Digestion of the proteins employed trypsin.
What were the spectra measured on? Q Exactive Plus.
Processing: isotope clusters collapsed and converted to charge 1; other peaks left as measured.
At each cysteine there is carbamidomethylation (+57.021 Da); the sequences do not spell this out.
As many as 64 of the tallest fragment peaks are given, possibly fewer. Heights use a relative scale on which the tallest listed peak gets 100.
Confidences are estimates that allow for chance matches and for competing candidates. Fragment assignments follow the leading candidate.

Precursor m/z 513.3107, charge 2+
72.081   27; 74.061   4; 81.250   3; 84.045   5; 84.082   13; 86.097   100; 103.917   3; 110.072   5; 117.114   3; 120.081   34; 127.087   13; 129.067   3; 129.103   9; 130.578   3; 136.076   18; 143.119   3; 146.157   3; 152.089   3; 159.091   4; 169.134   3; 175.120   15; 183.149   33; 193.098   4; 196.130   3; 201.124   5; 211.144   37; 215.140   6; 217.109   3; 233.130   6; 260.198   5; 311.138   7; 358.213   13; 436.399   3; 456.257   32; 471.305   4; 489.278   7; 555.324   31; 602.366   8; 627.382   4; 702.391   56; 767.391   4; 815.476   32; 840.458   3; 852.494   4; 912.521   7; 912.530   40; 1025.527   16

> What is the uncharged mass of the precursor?
1024.607 Da, calculated as (m/z − 1.00728) × 2.

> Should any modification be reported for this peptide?
No.

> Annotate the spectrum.
175.12 -> y1 | 456.26 -> y4 | 555.32 -> y5 | 702.39 -> y6 | 815.48 -> y7 | 912.53 -> y8 | 211.14 -> b2 | 183.15 -> a2 | 358.21 -> int. PLF | 72.08 -> imm V | 86.10 -> imm L/I | 120.08 -> imm F

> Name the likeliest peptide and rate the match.
LPLFVPSPR (0.99)

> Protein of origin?
Uroporphyrinogen-III synthase (hemD, P48246), residues 211 to 219.

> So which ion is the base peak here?
m/z 86.097 is due to imm L/I, that is, the immonium ion of leucine or isoleucine.

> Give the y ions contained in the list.
y1, y4, y5, y6, y7 and y8.

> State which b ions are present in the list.
b2.